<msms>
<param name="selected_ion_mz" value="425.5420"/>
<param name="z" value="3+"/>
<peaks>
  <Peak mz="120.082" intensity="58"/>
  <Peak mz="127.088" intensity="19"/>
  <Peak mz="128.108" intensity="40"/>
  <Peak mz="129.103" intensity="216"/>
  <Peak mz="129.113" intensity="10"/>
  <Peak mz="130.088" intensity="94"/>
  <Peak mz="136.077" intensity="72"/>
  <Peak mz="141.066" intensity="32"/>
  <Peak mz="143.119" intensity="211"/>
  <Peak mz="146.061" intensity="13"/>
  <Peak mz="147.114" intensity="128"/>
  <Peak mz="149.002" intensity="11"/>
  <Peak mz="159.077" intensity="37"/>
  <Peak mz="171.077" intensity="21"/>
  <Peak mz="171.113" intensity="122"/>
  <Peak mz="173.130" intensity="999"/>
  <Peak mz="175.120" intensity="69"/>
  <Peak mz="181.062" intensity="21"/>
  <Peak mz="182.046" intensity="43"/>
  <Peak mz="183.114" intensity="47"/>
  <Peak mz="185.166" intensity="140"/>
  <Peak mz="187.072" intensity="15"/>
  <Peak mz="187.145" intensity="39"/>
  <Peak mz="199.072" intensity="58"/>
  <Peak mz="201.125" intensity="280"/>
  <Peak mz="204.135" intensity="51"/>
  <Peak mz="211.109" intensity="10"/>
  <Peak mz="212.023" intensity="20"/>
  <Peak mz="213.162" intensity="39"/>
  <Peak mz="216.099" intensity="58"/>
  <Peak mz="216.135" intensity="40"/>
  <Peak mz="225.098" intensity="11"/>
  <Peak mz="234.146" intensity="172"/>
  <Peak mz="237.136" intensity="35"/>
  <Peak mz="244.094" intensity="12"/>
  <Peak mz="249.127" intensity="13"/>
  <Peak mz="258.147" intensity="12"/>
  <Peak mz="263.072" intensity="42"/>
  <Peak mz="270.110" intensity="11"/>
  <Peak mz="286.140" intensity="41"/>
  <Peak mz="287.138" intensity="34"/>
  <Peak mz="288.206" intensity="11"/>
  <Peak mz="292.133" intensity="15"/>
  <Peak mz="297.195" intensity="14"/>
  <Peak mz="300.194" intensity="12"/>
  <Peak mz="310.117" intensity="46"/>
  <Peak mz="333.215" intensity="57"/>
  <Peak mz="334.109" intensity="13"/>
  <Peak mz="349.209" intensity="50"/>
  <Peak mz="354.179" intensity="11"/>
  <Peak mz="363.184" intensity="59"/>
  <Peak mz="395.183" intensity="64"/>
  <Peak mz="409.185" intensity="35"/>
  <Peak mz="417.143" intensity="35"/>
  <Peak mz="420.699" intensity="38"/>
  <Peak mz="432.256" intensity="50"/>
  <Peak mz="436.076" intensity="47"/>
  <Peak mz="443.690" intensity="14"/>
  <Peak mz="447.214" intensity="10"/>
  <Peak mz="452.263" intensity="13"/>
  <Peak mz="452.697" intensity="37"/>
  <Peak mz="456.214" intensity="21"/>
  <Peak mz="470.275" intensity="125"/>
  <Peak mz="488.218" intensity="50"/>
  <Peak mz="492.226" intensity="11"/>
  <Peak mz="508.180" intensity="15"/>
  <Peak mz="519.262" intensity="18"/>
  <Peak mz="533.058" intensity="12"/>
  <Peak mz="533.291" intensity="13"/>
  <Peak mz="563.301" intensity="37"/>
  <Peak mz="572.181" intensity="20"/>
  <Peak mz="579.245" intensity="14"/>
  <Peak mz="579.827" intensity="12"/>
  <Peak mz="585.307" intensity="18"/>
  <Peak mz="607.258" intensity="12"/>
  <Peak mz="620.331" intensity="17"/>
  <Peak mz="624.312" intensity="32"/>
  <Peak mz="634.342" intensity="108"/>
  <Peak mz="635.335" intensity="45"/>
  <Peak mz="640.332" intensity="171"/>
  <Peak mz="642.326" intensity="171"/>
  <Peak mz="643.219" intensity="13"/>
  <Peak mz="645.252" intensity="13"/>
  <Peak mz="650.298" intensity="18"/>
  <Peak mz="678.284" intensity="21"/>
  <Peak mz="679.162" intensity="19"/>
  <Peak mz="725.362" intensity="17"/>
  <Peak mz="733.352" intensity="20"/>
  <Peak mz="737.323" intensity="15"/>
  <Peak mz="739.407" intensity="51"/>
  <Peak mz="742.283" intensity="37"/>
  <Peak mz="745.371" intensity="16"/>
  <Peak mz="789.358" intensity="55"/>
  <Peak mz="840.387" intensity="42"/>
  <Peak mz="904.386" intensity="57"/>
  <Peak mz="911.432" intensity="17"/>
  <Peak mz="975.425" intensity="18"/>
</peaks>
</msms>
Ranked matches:
#1 SLVADM(ox)GN(deam)HVSK - 0.99
Modified residues: oxidation on M6 and deamidation on N8; Molecular formula: C52H87N15O20S; Calculated monoisotopic mass: 1273.5973 Da; Precursor error: +5.4 ppm; Explained intensity: 68%; Bonds covered: 10 of 11; Neutral mass: 1273.604 Da; Stretches of unproven order: S1-L2
Assigned peaks:
147.114: y1
234.146: y2
333.215: y3
470.275: y4
585.307: y5
642.326: y6
789.358: y7
395.183: y7^2
904.386: y8
452.697: y8^2
975.425: y9
488.218: y9^2
201.125: b2
300.194: b3
129.103: y1-H2O
130.088: y1-NH3
216.135: y2-H2O
452.263: y4-H2O
624.312: y6-H2O
725.362: y7-CH4SO
363.184: y7-CH4SO^2
840.387: y8-CH4SO
420.699: y8-CH4SO^2
443.690: y8-H2O^2
911.432: y9-CH4SO
456.214: y9-CH4SO^2
183.114: b2-H2O
173.130: a2
143.119: int VA-CO
159.077: int AD-CO
171.113: int VA
185.166: int LV-CO
187.072: int AD
213.162: int LV
237.136: int HV
263.072: int DM(ox)
286.140: int VAD
310.117: int GN(deam)H
334.109: int ADM(ox)
409.185: int GN(deam)HV

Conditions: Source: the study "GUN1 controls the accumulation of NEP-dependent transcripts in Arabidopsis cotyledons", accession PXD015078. Sample species: Arabidopsis thaliana. Sample conditions: strain: Col-0; genotype: wild type; material: seedlings (cotyledons); treatment: lincomycin; time: 6 days after sowing; extract: soluble protein fraction. Proteolysis was carried out with trypsin. Measured on Q Exactive.